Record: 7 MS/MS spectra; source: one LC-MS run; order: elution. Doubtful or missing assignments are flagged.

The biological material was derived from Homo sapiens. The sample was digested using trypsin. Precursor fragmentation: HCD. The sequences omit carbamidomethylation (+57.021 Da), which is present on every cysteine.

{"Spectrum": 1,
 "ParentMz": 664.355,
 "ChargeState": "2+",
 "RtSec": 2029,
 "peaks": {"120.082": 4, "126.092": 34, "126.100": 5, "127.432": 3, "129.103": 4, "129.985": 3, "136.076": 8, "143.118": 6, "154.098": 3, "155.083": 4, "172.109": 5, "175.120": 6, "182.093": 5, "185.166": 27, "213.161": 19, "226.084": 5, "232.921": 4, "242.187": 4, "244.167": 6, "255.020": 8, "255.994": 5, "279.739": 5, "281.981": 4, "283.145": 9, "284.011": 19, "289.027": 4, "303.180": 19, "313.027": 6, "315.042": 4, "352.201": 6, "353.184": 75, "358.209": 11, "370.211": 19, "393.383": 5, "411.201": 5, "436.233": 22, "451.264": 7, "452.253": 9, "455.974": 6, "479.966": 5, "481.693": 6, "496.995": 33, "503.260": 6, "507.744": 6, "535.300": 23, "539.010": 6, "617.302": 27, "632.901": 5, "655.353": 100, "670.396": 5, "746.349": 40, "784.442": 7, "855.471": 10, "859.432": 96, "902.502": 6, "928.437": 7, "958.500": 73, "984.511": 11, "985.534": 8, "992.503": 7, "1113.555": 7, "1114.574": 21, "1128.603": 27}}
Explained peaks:
126.092 K(ac)-NH3 immonium
143.118 K(ac) immonium
172.109 a2
175.120 y1
182.093 b2-H2O
185.166 internal VL-CO
213.161 internal VL
303.180 y3
352.201 b3-H2O
353.184 b3-NH3
370.211 b3
451.264 b4-H2O
452.253 b4-NH3
503.260 y5
617.302 y6
655.353 precursor-H2O++
746.349 y7
859.432 y8
958.500 y9
1128.603 y10
Peptide matches:
1) QAK(+42.01)VLENAEGAR	75%
2) (+42.01)-QAKVLENAEGAR	25%

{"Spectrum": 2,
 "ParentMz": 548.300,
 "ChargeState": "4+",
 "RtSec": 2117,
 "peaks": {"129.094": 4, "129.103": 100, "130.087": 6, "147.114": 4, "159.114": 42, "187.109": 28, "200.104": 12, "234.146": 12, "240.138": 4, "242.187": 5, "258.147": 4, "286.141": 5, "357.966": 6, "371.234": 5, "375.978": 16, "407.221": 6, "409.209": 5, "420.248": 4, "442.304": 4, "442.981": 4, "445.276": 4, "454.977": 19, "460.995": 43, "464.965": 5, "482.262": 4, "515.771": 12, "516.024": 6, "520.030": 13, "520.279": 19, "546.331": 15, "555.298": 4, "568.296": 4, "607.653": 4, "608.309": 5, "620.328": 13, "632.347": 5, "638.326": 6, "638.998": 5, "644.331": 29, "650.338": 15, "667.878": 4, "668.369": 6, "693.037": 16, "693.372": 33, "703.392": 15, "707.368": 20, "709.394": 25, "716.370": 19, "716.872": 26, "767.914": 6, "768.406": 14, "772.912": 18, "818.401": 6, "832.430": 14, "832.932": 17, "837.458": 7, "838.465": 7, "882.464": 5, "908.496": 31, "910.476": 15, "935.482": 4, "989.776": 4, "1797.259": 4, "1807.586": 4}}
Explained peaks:
129.103 y1-H2O
130.087 y1-NH3
147.114 y1
234.146 y2
242.187 b2
286.141 internal EGV
371.234 b3
409.209 y8-H2O++
420.248 y4
482.262 y9++
520.030 y20++++
520.279 y20++++ M+1
555.298 y16+++
568.296 y11++
620.328 y6
632.347 y12++
650.338 y19+++
667.878 y13++
693.037 y20+++
693.372 y20+++ M+1
703.392 y14++
707.368 y7
767.914 y15++
818.401 y8-NH3
832.430 y16++
832.932 y16++ M+1
910.476 y18++
Peptide matches:
1) IKEGVEEAAKTAKQSAESVSK	99%

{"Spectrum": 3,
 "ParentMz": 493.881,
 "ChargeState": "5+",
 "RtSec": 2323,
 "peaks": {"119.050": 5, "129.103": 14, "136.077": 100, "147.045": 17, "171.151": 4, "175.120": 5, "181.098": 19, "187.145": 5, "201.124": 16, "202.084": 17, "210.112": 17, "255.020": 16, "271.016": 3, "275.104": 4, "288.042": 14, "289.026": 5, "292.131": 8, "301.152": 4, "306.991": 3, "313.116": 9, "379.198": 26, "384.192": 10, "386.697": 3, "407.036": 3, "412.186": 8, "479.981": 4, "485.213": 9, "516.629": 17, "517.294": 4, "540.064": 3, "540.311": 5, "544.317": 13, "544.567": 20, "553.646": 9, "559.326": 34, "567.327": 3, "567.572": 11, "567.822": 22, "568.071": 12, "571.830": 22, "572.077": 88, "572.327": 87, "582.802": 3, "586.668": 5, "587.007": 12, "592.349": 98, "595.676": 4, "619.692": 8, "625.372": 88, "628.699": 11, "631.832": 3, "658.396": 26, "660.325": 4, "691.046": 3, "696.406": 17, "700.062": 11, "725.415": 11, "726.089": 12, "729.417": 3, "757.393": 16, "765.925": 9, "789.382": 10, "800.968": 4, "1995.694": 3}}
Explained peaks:
136.077 Y immonium
175.120 y1
275.104 b2-NH3
292.131 b2
301.152 internal SNV
516.629 y12+++
559.326 y13+++
592.349 y14+++
625.372 y15+++
658.396 y16+++
696.406 y17+++
725.415 y18+++
765.925 y12-NH3++
Peptide matches:
1) YQSNVVVKYHFRSRSVLVQR	90%

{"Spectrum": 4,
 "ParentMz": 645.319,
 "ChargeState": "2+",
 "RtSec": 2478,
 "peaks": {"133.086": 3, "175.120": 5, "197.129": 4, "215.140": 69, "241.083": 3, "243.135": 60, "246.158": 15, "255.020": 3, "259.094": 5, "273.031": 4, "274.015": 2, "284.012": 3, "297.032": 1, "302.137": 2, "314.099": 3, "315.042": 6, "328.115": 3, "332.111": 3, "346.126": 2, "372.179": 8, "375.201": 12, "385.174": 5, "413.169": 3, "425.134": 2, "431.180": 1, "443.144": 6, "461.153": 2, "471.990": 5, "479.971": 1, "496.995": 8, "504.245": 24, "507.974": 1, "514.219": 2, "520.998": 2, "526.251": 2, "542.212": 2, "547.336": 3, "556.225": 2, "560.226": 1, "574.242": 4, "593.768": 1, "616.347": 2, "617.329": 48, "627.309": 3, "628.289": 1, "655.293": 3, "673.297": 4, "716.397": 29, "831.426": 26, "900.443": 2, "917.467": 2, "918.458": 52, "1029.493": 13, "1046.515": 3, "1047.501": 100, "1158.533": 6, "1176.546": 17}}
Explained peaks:
175.120 y1
215.140 a2
241.083 internal EE-H2O
243.135 b2
246.158 y2
259.094 internal EE
302.137 internal SDV
314.099 internal ESD-H2O
328.115 internal EES-H2O
332.111 internal ESD
346.126 internal EES
372.179 b3
375.201 y3
431.180 internal ESDV
461.153 internal EESD
504.245 y4
556.225 b5-H2O
574.242 b5
617.329 y5
655.293 b6-H2O
716.397 y6
831.426 y7
900.443 y8-H2O
918.458 y8
1029.493 y9-H2O
1047.501 y9
1158.533 y10-H2O
1176.546 y10
Peptide matches:
1) LEESDVLQ(+0.98)EAR	99%

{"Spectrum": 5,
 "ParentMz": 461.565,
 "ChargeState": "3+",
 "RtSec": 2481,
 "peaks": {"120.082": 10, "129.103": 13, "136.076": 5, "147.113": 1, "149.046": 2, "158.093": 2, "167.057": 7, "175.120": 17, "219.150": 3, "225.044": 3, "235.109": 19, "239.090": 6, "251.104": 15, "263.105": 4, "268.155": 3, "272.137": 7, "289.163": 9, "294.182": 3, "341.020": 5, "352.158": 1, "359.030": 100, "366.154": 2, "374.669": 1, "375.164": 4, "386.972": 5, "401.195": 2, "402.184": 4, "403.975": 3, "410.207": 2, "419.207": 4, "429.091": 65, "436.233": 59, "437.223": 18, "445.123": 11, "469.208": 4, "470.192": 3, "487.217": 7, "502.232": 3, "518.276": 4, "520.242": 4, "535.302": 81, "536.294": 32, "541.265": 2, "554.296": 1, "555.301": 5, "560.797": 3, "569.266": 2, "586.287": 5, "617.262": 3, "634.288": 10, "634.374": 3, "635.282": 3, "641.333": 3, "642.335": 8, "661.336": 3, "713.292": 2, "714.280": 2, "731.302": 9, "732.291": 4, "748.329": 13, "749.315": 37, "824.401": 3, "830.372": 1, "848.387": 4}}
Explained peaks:
120.082 F immonium
158.093 y1-NH3
175.120 y1
235.109 a2
263.105 b2
268.155 y4++
272.137 y2-NH3
289.163 y2
366.154 b6-H2O++
375.164 b6++
419.207 y3-NH3
436.233 y3
487.217 internal KENN(+0.98)
502.232 b4-H2O
518.276 y4-NH3
520.242 b4
535.302 y4
560.797 y9++
617.262 b5-NH3
634.288 b5
634.374 y5
731.302 b6-H2O
732.291 b6-NH3
749.315 b6
830.372 b7-H2O
848.387 b7
Peptide matches:
1) DFKENN(+0.98)VVFNR	90%
2) DFKEN(+0.98)NVVFNR	5%

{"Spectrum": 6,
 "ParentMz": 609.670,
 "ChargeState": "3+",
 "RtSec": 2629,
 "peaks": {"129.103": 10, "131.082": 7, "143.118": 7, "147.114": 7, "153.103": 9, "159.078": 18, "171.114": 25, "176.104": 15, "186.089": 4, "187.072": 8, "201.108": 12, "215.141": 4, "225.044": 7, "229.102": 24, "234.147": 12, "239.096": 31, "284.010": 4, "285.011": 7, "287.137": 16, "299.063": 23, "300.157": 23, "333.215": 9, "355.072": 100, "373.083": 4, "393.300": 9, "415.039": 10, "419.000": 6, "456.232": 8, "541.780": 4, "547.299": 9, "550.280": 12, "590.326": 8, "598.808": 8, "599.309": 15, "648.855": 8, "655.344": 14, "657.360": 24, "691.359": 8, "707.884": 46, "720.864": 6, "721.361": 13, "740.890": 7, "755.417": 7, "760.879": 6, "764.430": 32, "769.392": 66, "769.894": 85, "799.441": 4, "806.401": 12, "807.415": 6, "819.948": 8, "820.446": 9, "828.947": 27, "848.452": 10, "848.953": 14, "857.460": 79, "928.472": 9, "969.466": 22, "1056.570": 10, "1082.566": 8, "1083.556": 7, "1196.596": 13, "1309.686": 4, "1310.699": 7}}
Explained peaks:
129.103 y1-H2O
143.118 a2
147.114 y1
153.103 b2-H2O
171.114 b2
234.147 y2
300.157 b3
333.215 y3
456.232 y8-NH3++
657.360 y12++
707.884 y13++
755.417 y14-H2O++
764.430 y14++
799.441 y7
819.948 y15-H2O++
820.446 y15-H2O++ M+1
828.947 y15++
848.452 y16-H2O++
848.953 y16-NH3++
857.460 y16++
928.472 y8
1056.570 y9
Peptide matches:
1) LGELTGTVKESLHEVSK	99%

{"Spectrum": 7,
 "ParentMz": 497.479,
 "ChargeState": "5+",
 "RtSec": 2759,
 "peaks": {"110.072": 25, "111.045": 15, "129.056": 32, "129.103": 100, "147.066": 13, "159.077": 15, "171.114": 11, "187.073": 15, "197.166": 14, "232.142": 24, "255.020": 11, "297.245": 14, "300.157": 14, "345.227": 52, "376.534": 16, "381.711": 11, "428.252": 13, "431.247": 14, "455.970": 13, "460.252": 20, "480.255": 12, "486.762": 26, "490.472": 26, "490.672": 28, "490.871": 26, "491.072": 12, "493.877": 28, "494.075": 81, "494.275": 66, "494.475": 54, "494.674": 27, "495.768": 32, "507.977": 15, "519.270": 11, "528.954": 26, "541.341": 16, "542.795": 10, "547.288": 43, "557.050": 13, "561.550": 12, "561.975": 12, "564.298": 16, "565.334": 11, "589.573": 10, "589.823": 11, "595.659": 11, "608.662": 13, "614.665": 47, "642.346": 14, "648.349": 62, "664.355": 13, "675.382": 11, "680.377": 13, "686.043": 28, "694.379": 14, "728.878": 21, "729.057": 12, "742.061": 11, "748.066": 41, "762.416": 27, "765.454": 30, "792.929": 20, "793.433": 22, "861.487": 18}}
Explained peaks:
110.072 H immonium
159.077 internal TG
171.114 internal LG
187.073 internal GE
232.142 y2
300.157 internal LGE
345.227 y3
376.534 y10+++
381.711 y7++
428.252 b4
431.247 y8++
460.252 y4
486.762 y9-H2O++
493.877 precursor-H2O^5
494.075 precursor-NH3^5
494.275 precursor-NH3^5 M+1
494.475 precursor-NH3^5 M+2
494.674 precursor-NH3^5 M+3
495.768 y9++
528.954 y14+++
541.341 b5
547.288 y5
561.975 y15+++
564.298 y10++
595.659 y16+++
614.665 y17+++
648.349 y18+++
664.355 y12++
675.382 y6
686.043 y19+++
728.878 y13++
729.057 y20+++
748.066 y21+++
762.416 y7
792.929 y14++
793.433 y14++ M+1
861.487 y8
Peptide matches:
1) KLGELTGTVKESLHEVSKSDLGR	99%